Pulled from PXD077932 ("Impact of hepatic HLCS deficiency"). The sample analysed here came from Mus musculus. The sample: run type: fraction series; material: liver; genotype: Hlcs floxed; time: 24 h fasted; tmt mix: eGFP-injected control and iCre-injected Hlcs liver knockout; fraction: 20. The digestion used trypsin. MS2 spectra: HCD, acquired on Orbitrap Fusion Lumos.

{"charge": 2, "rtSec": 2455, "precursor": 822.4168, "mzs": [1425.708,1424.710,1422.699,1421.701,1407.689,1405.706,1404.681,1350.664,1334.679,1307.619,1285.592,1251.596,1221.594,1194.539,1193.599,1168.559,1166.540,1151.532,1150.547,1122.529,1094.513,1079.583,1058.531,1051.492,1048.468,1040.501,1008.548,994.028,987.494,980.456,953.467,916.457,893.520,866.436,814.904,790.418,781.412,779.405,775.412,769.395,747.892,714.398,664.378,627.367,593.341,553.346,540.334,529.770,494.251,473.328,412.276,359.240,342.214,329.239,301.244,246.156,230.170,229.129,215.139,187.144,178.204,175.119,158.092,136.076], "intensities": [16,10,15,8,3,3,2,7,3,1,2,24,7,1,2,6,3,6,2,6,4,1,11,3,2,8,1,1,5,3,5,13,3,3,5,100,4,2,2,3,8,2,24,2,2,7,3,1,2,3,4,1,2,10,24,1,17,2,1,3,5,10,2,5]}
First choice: (+229.16)-VM(+15.99)QSSSDAAYLAR
Assignment confidence: 99%
Alternative assignments: none found
Chemical formula: C66[13C]4H115N18[15N]O24S; Calculated mass: 1642.8188 Da; Precursor error: +0.2 ppm; Matched intensity: 71%; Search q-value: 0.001; Measured neutral mass: 1642.819 Da; Termini: one end was not made by the enzyme; Order not shown by the fragments: none
Fragment assignments:
136.08  imm(Y)
158.09  y1-17
175.12  y1
229.13  y2-17
230.17  cleaved tag
246.16  y2
301.24  a1
329.24  b1
342.21  y3-17
359.24  y3
412.28  b2-64
540.33  b3-64
593.34  y5
627.37  b4-64
664.38  y6
714.40  b5-64
779.41  y7
790.42  parent-64(2+)
866.44  y8
916.46  b7-64
953.47  y9
980.46  b7
987.49  b8-64
1040.50  y10
1051.49  b8
1058.53  b9-64
1122.53  b9
1150.55  y11-18
1151.53  y11-17
1168.56  y11
1221.59  b10-64
1251.60  y12-64
1285.59  b10
1334.68  b11-64